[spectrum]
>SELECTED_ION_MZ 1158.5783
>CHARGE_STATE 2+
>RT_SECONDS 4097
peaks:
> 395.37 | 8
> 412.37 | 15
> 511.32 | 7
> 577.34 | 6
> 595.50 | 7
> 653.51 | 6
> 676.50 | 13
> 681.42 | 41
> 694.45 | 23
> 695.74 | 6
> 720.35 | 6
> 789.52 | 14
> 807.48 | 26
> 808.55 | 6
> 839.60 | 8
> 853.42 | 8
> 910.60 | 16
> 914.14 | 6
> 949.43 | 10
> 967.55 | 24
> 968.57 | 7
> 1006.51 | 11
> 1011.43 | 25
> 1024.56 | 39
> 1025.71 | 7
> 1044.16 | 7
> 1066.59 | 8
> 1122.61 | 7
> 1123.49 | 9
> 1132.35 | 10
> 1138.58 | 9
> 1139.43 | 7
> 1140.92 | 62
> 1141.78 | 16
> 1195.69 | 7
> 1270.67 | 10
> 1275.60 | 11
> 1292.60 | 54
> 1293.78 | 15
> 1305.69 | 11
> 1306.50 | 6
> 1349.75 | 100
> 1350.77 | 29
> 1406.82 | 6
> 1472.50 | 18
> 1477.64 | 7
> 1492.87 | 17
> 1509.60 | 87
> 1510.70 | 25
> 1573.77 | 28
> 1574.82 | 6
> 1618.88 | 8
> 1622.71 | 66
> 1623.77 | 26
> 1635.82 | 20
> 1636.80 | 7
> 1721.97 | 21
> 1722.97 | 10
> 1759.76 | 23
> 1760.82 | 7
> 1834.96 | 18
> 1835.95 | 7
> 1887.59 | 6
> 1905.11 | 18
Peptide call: SPPTVLVIC[Carbamidomethyl]GPGNNGGDGLVC[Carbamidomethyl]AR[Label:13C(6)] (confidence 0.99)
Molecular formula: C90[13C]6H160N30O32S2; Calculated mass: 2315.1458 Da; Error: -1.6 ppm; Bonds covered: 14 of 22; Protein: NAD(P)H-hydrate epimerase (Naxe, Q8K4Z3); Species: Mus musculus; Residues the ladder does not order: S1-P2, P3-V5, G16-D17, G18-L19, C21-R23
Peak annotations:
395.37 y3-NH3+
412.37 y3+
511.32 y4+
577.34 b6-H2O+
595.50 b6+
676.50 b7-H2O+
681.42 y6+
694.45 b7+
789.52 b8-H2O+
807.48 b8+
808.55 b8+ iso1
853.42 y8+
910.60 y9+
949.43 b9-H2O+
967.55 b9+
968.57 b9+ iso1
1006.51 b10-H2O+ or y10-H2O+
1024.56 y10+ or b10+
1066.59 y21++
1138.58 y11+
1139.43 y11+ iso1
1195.69 y12+
1275.60 b13-NH3+ or y13-NH3+
1292.60 y13+
1293.78 y13+ iso1
1349.75 y14+
1350.77 y14+ iso1
1406.82 b14+
1492.87 a16+ or y15-NH3+
1509.60 y15+
1510.70 y15+ iso1
1618.88 b17-NH3+
1622.71 y16+
1623.77 y16+ iso1
1635.82 b17+
1636.80 b17+ iso1
1721.97 y17+
1722.97 y17+ iso1
1834.96 y18+
1835.95 y18+ iso1
1905.11 b20+

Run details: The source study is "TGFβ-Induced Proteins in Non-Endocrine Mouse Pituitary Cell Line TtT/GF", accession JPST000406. The biological source of the sample is Mus musculus. Conditions of this sample: strain: TtT/GF; material: cultured cells; silac mix: vehicle (light) and SB431542 TGFβ receptor I inhibitor (heavy); fraction: fraction 22. Proteolysis: trypsin. Data were collected on LTQ Orbitrap. MS2 resolution: low (0.5 m/z tolerance).